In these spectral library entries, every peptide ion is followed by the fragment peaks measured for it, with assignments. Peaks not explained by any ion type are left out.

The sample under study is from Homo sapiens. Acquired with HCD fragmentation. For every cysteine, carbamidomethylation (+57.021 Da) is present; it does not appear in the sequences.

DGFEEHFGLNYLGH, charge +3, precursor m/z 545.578
    110.0713, 33 <imm H>
    120.0807, 100 <imm F>
    136.0752, 11 <imm Y>
    145.0603, 12 <a2+>
    156.0764, 53 <y1+>
    173.0549, 12 <b2+>
    177.1012, 4 <internal-GF-CO>
    195.0863, 11 <y2-H2O+>
    205.0964, 3 <internal-GF>
    213.0977, 57 <y2+>
    249.0972, 4 <internal-EH-H2O>
    249.1222, 3 <internal-FE-CO>
    267.1070, 7 <internal-EH>
    277.1175, 4 <internal-FE>
    320.1242, 3 <b3+>
    326.1819, 22 <y3+>
    378.1385, 12 <internal-EEH-H2O>
    396.1499, 10 <internal-EEH>
    489.2464, 13 <y4+>
    529.2618, 13 <y9++>
    543.2151, 4 <internal-FEEH>
    584.7723, 3 <y10-H2O++>
    585.2780, 4 <y10-NH3++>
    586.2623, 3 <y5-NH3+>
    593.7874, 3 <y10++>
    603.2854, 16 <y5+>
    649.2996, 11 <y11-H2O++>
    649.7982, 12 <y11-NH3++>
    658.3025, 10 <y11++>
    658.8082, 11 <y11++ isotope>
    731.8377, 4 <y12++>
    773.3929, 18 <y7+>
    919.3475, 8 <b8+>
Match probability: 0.99

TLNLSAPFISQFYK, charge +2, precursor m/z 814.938
    120.0813, 15 <imm F>
    129.1025, 4 <y1-H2O+>
    130.0869, 2 <y1-NH3+>
    136.0759, 6 <imm Y>
    147.1129, 4 <y1+>
    187.1441, 43 <a2+>
    200.1392, 21 <internal-LN-CO>
    215.1388, 26 <b2+>
    216.0978, 3 <internal-SQ>
    217.1348, 2 <internal-PF-CO>
    228.1344, 24 <internal-LN>
    245.1285, 5 <internal-PF>
    297.1557, 6 <internal-NLS-H2O>
    310.1751, 4 <y2+>
    315.1649, 3 <internal-NLS>
    329.1817, 51 <b3+>
    358.2119, 6 <internal-PFI>
    414.2732, 5 <a4+>
    442.2644, 4 <b4+>
    457.2459, 5 <y3+>
    511.2834, 4 <b5-H2O+>
    515.2747, 7 <y8++>
    573.3011, 4 <internal-PFISQ>
    582.3223, 11 <b6-H2O+>
    600.3347, 5 <b6+>
    672.3349, 24 <y5+>
    785.4192, 12 <y6+>
    932.4843, 4 <y7+>
    1029.5393, 100 <y8+>
    1100.5748, 32 <y9+>
    1187.6134, 46 <y10+>
    1300.6908, 6 <y11+>
    1301.6816, 7 <b12-H2O+>
    1414.7385, 7 <y12+>
Match probability: 0.99